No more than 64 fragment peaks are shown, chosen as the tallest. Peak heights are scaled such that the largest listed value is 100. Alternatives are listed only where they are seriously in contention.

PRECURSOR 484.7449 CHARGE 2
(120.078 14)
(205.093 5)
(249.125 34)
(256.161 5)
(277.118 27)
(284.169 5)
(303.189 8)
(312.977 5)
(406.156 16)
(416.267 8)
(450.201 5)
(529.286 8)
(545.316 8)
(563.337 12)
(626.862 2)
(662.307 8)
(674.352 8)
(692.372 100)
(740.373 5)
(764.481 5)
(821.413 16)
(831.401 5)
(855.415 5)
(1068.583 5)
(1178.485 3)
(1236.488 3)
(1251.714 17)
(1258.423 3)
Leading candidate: FEEFLQR (prob. 98%)
Elemental formula: C45H65N11O13; Theoretical neutral mass: 967.4763 Da; Precursor error: -1.1 ppm; Share of listed intensity explained: 70%; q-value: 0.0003
Peak labels: 692.372 [y5], 249.125 [a2], 277.118 [b2], 821.413 [y6], 406.156 [b3], 120.078 [immonium F], 563.337 [y4], 416.267 [y3], 545.316 [y4-18], 674.352 [y5-18]

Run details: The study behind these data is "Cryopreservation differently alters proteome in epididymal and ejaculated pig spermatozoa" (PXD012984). The material is from Sus scrofa domesticus. Cleavage enzyme: trypsin. Acquisition instrument: TripleTOF 5600.